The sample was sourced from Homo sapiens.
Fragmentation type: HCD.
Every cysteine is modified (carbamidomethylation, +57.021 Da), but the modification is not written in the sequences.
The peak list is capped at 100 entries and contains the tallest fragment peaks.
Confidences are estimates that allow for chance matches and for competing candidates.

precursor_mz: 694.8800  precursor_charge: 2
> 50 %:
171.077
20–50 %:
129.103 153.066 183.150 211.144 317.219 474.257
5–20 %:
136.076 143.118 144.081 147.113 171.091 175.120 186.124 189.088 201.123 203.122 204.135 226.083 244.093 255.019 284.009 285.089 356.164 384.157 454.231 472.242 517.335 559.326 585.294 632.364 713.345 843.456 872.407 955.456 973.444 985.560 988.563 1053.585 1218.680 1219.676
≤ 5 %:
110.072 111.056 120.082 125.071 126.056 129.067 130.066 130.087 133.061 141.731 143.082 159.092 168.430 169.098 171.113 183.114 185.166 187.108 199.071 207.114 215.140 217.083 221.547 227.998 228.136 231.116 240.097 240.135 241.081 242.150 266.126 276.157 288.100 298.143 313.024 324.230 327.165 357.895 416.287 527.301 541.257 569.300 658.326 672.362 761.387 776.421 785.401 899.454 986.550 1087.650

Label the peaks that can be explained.
y1-H2O = 129.103 | y1-NH3 = 130.087 | a1 = 143.082 | y1 = 147.113 | b1 = 171.077 | y2-H2O = 186.124 | y2-NH3 = 187.108 | y2 = 204.135 | b2-NH3 = 285.089 | y3 = 317.219 | b3-NH3 = 384.157 | y4 = 416.287 | y5 = 517.335 | y6 = 632.364 | b6 = 658.326 | b9-H2O = 955.456 | y10 = 988.563 | y12 = 1218.680 | y12 iso1 = 1219.676

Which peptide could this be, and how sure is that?
(+42.01)-QMVLSGVDTVLGK
Match probability: 99%

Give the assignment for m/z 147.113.
m/z 147.113 represents y1, namely the last residue (K), charge 1+.